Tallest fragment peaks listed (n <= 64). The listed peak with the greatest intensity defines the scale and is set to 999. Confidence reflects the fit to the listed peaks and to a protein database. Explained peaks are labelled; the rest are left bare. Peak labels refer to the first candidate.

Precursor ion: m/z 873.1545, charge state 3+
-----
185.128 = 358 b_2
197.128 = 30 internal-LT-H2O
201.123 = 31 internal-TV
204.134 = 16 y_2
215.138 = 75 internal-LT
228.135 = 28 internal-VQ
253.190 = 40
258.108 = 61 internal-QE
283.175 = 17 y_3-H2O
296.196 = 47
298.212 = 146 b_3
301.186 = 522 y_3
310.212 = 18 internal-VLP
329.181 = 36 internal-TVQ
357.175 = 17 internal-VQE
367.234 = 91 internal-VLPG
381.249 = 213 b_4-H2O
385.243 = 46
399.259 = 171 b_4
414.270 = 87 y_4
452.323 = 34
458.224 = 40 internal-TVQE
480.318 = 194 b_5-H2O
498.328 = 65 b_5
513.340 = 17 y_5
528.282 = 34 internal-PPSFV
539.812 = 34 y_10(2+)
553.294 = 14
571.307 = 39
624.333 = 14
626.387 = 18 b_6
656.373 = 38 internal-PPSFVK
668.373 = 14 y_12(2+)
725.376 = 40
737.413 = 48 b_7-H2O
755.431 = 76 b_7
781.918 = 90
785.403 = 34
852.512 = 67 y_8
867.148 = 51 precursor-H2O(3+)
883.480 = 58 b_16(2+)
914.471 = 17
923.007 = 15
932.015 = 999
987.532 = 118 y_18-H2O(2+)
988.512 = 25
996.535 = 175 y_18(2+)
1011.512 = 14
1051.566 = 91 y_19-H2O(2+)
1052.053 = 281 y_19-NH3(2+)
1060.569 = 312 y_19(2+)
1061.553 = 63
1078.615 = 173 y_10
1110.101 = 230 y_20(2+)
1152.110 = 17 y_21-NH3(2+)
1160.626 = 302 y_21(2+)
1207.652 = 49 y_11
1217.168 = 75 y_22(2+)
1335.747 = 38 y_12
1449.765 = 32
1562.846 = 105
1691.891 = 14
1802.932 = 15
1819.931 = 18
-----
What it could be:
1. ALLTVQEPPSFVKEPEPLEVLPGK	almost certain, 99%
Precursor error: +0.1 ppm
Matched intensity: 73%
Organism: Mus musculus
Measured neutral mass: 2616.442 Da

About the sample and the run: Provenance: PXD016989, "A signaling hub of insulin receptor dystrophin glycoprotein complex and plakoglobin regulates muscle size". Sample: Mus musculus. Protein cleavage by trypsin. The instrument was Q Exactive, and the fragmentation method was HCD.